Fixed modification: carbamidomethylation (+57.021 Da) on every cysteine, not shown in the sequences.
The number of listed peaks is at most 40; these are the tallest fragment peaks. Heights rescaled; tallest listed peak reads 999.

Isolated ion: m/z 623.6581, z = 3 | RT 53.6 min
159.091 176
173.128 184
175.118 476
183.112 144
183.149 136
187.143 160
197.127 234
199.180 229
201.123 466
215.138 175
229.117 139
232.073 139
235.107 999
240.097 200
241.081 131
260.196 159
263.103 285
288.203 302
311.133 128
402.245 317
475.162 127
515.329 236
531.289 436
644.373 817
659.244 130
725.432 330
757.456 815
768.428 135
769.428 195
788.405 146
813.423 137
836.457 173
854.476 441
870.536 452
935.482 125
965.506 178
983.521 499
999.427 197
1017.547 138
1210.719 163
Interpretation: ACENPSPGSVILLENLR (0.99)
Elemental formula: C79H133N23O27S
Precursor mass error: +3.4 ppm
Bond coverage: 10 of 16
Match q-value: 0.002
Precursor neutral mass: 1867.952 Da
Residues the ladder does not order: A1-C2, E3-N4, P5-S6, P7-V10
Annotated peaks:
159.091 176 ?
173.128 184 ?
175.118 476 y1
183.112 144 ?
183.149 136 ?
187.143 160 ?
197.127 234 ?
199.180 229 ?
201.123 466 ?
215.138 175 ?
229.117 139 ?
232.073 139 b2
235.107 999 ?
240.097 200 ?
241.081 131 ?
260.196 159 ?
263.103 285 ?
288.203 302 y2
311.133 128 ?
402.245 317 y3
475.162 127 b4
515.329 236 ?
531.289 436 y4
644.373 817 y5
659.244 130 b6
725.432 330 ?
757.456 815 y6
768.428 135 ?
769.428 195 ?
788.405 146 ?
813.423 137 ?
836.457 173 ?
854.476 441 ?
870.536 452 y7
935.482 125 ?
965.506 178 ?
983.521 499 ?
999.427 197 b10
1017.547 138 ?
1210.719 163 y11

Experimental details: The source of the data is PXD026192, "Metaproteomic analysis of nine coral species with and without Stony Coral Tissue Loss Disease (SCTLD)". Digestion: trypsin. The spectra were recorded on Orbitrap Fusion Lumos.